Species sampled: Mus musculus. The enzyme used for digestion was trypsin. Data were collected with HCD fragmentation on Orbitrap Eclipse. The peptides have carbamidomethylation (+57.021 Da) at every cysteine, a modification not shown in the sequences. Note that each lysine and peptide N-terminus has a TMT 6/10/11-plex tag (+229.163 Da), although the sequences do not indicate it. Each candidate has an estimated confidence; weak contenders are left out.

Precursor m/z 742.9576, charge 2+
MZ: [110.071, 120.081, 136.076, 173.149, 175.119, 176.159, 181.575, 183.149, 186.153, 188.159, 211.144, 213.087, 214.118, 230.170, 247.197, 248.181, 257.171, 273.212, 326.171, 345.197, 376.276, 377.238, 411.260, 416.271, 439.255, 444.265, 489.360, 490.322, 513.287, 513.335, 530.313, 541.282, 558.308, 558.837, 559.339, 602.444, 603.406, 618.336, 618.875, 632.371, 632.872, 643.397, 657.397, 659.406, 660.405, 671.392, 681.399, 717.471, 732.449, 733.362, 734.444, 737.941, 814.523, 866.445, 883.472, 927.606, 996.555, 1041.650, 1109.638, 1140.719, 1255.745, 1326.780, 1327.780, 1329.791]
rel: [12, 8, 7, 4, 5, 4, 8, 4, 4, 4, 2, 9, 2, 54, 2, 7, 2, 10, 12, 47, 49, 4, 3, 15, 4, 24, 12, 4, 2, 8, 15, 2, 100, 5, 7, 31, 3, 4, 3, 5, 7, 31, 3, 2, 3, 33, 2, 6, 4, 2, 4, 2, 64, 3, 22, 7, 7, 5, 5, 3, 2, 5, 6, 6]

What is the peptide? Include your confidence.
DVNIPDLIK
Assignment confidence: 99%
Also possible: none

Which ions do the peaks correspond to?
376.276 y(1); 489.360 y(2); 602.444 y(3); 717.471 y(4); 814.523 y(5); 927.606 y(6); 1041.650 y(7); 1140.719 y(8); 345.197 b(1); 444.265 b(2); 558.308 b(3); 671.392 b(4); 883.472 b(6); 996.555 b(7); 1109.638 b(8); 541.282 b(3)-NH3; 866.445 b(6)-NH3; 416.271 a(2); 530.313 a(3); 643.397 a(4); 734.444 p-NH3++; 183.149 IP-CO internal; 211.144 IP internal; 213.087 PD internal; 214.118 VN internal; 326.171 IPD internal; 439.255 IPDL internal; 230.170 cleaved tag